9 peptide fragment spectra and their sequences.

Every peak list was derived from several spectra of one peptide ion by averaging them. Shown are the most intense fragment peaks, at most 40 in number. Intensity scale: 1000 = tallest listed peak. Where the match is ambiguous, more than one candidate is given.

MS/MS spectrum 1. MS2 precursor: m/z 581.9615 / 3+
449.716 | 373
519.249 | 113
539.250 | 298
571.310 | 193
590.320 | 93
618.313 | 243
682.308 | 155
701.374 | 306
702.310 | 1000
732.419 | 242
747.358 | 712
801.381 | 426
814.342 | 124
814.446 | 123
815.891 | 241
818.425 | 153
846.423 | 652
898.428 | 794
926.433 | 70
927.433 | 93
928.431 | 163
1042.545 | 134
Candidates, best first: {"KDFQVEVPVYYNSR": 0.99}
Matched intensity: 74% | Order not shown by the fragments: K1-Q4, Y11-R14
Annotated peaks:
y4 539.250
y5 702.310
y6 801.381
y7 898.428
y7²⁺ 449.716
b4 519.249
b5 618.313
b6 747.358
b7 846.423
b9 1042.545
a5 590.320
a7 818.425

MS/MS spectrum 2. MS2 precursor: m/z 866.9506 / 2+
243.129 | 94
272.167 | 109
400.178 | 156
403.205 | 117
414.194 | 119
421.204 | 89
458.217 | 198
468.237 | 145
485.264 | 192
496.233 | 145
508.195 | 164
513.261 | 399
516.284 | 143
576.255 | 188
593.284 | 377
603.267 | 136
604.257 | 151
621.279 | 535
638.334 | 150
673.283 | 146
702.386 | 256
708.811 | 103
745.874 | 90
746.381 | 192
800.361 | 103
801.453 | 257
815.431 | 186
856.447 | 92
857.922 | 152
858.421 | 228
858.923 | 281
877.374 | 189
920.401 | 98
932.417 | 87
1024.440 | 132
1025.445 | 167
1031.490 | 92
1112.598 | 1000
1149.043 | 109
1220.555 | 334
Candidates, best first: {"IETNYPDVVSVLMPR": 0.99}
Matched intensity: 58% | Order not shown by the fragments: I1-E2, T3-N4, P6-V8, S10-V11, P14-R15
Annotated peaks:
y2 272.167
y3 403.205
y4 516.284
y6 702.386
y7 801.453
y10 1112.598
y11²⁺ 638.334
y13²⁺ 745.874
b2 243.129
b4 458.217
b5 621.279
b8 932.417
b9 1031.490
b5-H2O 603.267
b5-NH3 604.257
a5 593.284
p-H2O²⁺ 857.922
p-NH3²⁺ 858.421
int. ETNY 508.195
p-NH3²⁺+i 858.923

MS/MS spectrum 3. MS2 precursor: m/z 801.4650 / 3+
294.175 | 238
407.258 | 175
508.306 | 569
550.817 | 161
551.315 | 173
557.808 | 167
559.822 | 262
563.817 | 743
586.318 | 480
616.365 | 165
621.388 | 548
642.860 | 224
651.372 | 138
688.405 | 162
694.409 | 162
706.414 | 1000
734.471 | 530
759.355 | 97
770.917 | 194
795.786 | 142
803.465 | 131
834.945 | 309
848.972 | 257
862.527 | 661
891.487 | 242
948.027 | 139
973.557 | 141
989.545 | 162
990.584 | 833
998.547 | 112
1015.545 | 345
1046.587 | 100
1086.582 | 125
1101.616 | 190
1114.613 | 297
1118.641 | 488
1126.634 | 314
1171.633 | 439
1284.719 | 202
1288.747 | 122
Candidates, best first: {"ILIHTQPPDVGLQQQILTIFK": 0.99}
Matched intensity: 87% | Order not shown by the fragments: I1-Q6, P8-D9, F20-K21
Annotated peaks:
y2 294.175
y3 407.258
y4 508.306
y5 621.388
y6 734.471
y7 862.527
y8 990.584
y9 1118.641
y9²⁺ 559.822
y10²⁺ 616.365
y11 1288.747
y12²⁺ 694.409
y15²⁺ 848.972
b6 706.414
b7 803.465
b9 1015.545
b10 1114.613
b10²⁺ 557.808
b11 1171.633
b11²⁺ 586.318
b12 1284.719
b12²⁺ 642.860
b14²⁺ 770.917
b15²⁺ 834.945
b16²⁺ 891.487
b17²⁺ 948.027
b18²⁺ 998.547
y8-NH3 973.557
y9-NH3 1101.616
y9-H2O²⁺ 550.817
y9-NH3²⁺ 551.315
b6-H2O 688.405
b18-H2O²⁺ 989.545
b19-NH3²⁺ 1046.587

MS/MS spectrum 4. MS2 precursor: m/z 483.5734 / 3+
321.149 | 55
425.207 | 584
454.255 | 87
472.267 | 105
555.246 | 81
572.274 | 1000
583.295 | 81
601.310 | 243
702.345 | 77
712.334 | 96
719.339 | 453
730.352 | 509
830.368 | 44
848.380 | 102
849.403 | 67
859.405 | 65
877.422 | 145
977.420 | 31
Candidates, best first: {"KEITEEFFSYR": 0.99}
Matched intensity: 96% | Order not shown by the fragments: K1-T4, S9-R11
Annotated peaks:
y3 425.207
y4 572.274
y5 719.339
y6 848.380
y7 977.420
b4 472.267
b5 601.310
b6 730.352
b7 877.422
y2-NH3 321.149
y4-NH3 555.246
y6-H2O 830.368
b4-H2O 454.255
b5-H2O 583.295
b6-H2O 712.334
b7-H2O 859.405

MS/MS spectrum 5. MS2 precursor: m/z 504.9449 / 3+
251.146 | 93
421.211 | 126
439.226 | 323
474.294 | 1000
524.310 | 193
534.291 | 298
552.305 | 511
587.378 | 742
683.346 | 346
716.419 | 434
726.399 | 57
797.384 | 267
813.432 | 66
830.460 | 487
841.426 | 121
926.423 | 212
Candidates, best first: {"HITSLMNEISVLR": 0.99}
Matched intensity: 97% | Order not shown by the fragments: H1-I2, T3-S4, S10-R13
Annotated peaks:
y4 474.294
y5 587.378
y6 716.419
y7 830.460
b2 251.146
b4 439.226
b5 552.305
b6 683.346
b7 797.384
b8 926.423
y7-NH3 813.432
b4-H2O 421.211
b5-H2O 534.291
a5 524.310

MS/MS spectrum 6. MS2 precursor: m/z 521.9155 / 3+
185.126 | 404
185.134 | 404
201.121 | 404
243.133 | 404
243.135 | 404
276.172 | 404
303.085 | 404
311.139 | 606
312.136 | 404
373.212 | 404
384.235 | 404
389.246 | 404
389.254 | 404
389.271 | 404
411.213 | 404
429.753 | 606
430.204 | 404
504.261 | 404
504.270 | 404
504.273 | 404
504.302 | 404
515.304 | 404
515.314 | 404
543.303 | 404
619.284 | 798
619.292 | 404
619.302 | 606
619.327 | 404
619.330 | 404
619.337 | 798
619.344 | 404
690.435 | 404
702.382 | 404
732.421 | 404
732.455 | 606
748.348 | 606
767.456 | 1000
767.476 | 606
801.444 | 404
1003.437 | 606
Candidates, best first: {"LALGGMGTDEDDLTR": 0.99}
Matched intensity: 22% | Order not shown by the fragments: L1-A2, L3-M6, G7-D9, T14-R15
Annotated peaks:
y2 276.172
y3 389.254
y4 504.273
y5 619.302
y6 748.348
b2 185.126
b6 543.303
y9-H2O 1003.437
a6 515.304

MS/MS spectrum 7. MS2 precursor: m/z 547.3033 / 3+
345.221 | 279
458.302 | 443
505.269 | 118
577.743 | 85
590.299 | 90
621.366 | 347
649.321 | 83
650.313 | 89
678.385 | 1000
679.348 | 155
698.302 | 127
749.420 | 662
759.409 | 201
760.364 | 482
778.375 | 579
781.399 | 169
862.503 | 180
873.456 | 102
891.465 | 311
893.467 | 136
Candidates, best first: {"KFQTWSIAGYLVAR": 0.99}
Matched intensity: 80% | Order not shown by the fragments: K1-T4, W5-S6, V12-R14
Annotated peaks:
y3 345.221
y4 458.302
y5 621.366
y6 678.385
y7 749.420
y8 862.503
b4 505.269
b6 778.375
b7 891.465
b6-H2O 760.364
b7-H2O 873.456

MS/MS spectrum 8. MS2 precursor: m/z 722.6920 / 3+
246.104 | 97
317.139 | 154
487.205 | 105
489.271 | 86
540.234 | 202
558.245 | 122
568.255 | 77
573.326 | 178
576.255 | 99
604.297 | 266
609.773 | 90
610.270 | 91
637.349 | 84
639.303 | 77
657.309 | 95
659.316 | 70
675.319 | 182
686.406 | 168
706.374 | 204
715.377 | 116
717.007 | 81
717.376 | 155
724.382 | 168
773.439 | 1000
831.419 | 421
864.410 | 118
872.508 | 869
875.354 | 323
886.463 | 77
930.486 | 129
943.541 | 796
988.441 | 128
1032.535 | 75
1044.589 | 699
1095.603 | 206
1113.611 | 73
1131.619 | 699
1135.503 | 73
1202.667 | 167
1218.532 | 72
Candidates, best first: {"HYQPYGEIFTVNIDGSGIR": 0.90}
Matched intensity: 22% | Order not shown by the fragments: H1-E7, G15-R19
Annotated peaks:
y5 489.271
y6 604.297
y7 717.376
y8 831.419
y9 930.486
b7 875.354
b8 988.441
b9 1135.503
b9²⁺ 568.255
b10-H2O 1218.532
b10-H2O²⁺ 609.773
b10-NH3²⁺ 610.270
p-NH3³⁺ 717.007

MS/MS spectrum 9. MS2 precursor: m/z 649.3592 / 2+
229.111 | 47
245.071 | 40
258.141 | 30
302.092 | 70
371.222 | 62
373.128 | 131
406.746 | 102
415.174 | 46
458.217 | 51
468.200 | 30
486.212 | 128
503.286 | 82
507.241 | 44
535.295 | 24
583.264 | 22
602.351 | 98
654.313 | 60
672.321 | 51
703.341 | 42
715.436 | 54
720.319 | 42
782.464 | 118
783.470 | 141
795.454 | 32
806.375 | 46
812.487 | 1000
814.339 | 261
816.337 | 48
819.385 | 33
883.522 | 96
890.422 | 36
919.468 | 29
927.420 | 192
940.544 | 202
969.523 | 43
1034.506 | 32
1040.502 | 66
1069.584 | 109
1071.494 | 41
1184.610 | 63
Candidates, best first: {"IDEGAPLVNLTR": 0.99}
Matched intensity: 62% | Order not shown by the fragments: N9-R12
Annotated peaks:
y4 503.286
y5 602.351
y6 715.436
y7 812.487
y7²⁺ 406.746
y8 883.522
y9 940.544
y10 1069.584
y10²⁺ 535.295
y11 1184.610
b4 415.174
b5 486.212
b6 583.264
y7-NH3 795.454
b5-H2O 468.200
a5 458.217
int. DE 245.071
int. DEG 302.092
int. DEGA 373.128

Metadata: Origin (species): Zea mays. How were the ions fragmented? By CID.